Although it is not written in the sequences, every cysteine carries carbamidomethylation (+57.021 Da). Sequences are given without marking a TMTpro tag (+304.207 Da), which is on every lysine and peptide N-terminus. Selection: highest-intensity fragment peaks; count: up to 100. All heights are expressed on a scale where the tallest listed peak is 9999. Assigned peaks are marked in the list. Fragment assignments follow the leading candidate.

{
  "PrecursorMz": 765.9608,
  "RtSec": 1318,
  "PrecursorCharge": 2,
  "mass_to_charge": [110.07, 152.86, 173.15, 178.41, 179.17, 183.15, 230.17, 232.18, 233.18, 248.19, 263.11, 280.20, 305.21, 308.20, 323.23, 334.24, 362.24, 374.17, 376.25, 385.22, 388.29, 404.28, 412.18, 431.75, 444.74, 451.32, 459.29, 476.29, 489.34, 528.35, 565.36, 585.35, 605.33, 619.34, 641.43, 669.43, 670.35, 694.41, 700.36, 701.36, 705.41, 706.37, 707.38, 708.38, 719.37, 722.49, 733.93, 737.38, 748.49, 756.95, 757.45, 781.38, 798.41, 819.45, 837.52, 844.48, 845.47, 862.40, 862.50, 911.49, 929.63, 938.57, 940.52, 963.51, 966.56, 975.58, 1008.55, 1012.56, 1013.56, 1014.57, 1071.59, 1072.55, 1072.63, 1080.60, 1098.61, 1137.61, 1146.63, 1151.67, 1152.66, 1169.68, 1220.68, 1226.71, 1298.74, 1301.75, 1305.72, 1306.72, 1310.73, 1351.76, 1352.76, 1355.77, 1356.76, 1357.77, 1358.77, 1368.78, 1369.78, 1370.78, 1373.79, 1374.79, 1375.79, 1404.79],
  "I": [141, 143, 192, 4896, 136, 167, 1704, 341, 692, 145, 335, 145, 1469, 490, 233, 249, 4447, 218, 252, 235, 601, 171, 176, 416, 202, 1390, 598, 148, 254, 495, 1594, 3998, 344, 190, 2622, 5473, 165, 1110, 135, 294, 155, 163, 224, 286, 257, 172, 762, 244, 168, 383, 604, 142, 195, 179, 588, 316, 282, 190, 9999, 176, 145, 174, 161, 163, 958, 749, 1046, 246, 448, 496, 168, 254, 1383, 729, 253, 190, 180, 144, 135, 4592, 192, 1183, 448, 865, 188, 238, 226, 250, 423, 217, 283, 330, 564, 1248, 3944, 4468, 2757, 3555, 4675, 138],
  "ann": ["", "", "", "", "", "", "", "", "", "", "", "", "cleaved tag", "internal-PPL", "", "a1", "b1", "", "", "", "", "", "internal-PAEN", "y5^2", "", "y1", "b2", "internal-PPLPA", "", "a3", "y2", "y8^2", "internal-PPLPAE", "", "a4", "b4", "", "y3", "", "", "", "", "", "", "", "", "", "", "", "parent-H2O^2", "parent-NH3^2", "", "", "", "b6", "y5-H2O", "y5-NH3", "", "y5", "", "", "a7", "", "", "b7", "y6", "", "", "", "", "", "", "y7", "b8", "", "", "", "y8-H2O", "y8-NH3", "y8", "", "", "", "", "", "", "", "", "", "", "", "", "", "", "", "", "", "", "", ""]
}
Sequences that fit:
#1 GPPLPAENK (prob. 99%)
Mods: only the fixed ones; Chemical formula: C57[13C]14H117N13[15N]4O19; Calculated monoisotopic mass: 1529.9063 Da; Precursor error: +0.5 ppm; Explained intensity: 50%; Cleavages seen: 7 of 8; Protein: Centrosomal protein of 41 kDa (CEP41, Q9BYV8); Residues: 291-299; Precursor neutral mass: 1529.907 Da; Order not shown by the fragments: P5-A6

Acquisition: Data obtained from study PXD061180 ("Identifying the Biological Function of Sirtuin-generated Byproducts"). The sample was prepared from Homo sapiens. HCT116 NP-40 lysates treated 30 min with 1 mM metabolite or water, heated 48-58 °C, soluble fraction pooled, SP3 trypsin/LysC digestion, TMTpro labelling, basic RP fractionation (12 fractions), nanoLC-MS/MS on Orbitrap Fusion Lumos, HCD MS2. The sample: strain: HCT116; material: cell lysate; extract: soluble fraction after 48-58 °C heat gradient; multiplexed treatments: water control, O-acetyl-ADP-ribose, ADP-ribose, nicotinamide, NAD, AMP (1 mM each). For digestion, trypsin was used. Instrument = Orbitrap Fusion Lumos; fragmentation = HCD.